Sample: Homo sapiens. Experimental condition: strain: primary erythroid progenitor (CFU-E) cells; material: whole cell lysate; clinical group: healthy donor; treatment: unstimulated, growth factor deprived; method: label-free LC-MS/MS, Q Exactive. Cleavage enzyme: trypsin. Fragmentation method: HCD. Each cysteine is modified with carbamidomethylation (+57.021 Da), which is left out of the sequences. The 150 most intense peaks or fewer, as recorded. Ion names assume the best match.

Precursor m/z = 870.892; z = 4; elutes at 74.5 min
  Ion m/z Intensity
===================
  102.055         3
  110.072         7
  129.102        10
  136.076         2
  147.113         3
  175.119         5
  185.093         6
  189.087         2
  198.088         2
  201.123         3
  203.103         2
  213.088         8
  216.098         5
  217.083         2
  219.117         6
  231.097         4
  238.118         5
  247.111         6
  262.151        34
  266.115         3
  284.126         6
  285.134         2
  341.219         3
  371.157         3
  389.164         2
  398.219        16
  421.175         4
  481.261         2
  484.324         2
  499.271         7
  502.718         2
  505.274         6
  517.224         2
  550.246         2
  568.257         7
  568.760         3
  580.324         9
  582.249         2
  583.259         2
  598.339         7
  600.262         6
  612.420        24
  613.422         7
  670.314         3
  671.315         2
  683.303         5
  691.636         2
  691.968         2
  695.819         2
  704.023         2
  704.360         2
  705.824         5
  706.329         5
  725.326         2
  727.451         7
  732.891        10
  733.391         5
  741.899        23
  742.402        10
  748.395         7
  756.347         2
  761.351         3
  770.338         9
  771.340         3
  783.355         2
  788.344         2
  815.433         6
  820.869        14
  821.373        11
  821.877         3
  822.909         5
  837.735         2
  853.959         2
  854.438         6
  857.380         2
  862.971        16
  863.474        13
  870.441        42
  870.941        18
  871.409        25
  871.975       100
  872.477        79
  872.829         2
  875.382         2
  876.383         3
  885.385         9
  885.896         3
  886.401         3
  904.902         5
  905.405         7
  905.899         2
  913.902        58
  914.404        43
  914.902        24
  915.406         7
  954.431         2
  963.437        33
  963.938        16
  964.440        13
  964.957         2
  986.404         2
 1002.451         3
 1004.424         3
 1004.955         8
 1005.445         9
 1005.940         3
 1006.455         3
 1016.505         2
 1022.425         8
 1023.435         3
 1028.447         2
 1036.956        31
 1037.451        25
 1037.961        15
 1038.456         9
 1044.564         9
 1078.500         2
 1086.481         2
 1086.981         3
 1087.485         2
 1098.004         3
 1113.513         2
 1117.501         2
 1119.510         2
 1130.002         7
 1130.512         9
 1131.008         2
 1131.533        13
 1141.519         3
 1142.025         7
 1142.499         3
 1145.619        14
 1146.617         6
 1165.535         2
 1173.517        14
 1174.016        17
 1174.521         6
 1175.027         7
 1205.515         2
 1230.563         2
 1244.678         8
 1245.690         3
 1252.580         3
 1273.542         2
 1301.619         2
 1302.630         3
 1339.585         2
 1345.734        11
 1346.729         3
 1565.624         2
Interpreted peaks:
175.119 y1
262.151 y2
505.274 y4
748.395 y6
1078.500 y9
1165.535 y10
1252.580 y11
1339.585 y12
670.314 y12++
705.824 y13++
770.338 y14++
820.869 y15++
885.385 y16++
913.902 y17++
963.437 y18++
1036.956 y19++
691.636 y19+++
1086.481 y20++
1130.002 y21++
1173.517 y22++
231.097 b2
389.164 b4
517.224 b5
1022.425 b10
761.351 y14-H2O++
876.383 y16-H2O++
904.902 y17-H2O++
905.405 y17-NH3++
954.431 y18-H2O++
1004.955 y19-CH4SO++
1028.447 y19-NH3++
1098.004 y21-CH4SO++
1141.519 y22-CH4SO++
213.088 b2-H2O
284.126 b3-H2O
371.157 b4-H2O
600.262 b6-H2O
788.344 b8-H2O
875.382 b9-H2O
1004.424 b10-H2O
1117.501 b11-H2O
1205.515 b12-NH3
102.055 a1
203.103 a2
189.087 TS internal
198.088 SQ-H2O internal
201.123 IS internal
216.098 SQ internal
217.083 SE internal
219.117 VM(ox)-CO internal
247.111 VM(ox) internal
421.175 SSVM(ox) internal
691.968 y19+++ isotope
706.329 y13++ isotope
821.373 y15++ isotope
821.877 y15++ 2nd isotope
905.899 y17-NH3++ isotope
914.404 y17++ isotope
914.902 y17++ 2nd isotope
915.406 y17++ 3rd isotope
963.938 y18++ isotope
964.440 y18++ 2nd isotope
1023.435 b10 isotope
1037.451 y19++ isotope
1037.961 y19++ 2nd isotope
1038.456 y19++ 3rd isotope
1086.981 y20++ isotope
1087.485 y20++ 2nd isotope
1130.512 y21++ isotope
1131.008 y21++ 2nd isotope
1142.025 y22-CH4SO++ isotope
1174.016 y22++ isotope
1174.521 y22++ 2nd isotope
1175.027 y22++ 3rd isotope
Assignment: ETASQTTSSEISSVM(ox)VGETEASSSSQDKDKDSR, near certain
Elemental formula: C135H226N40O65S; Organism: Homo sapiens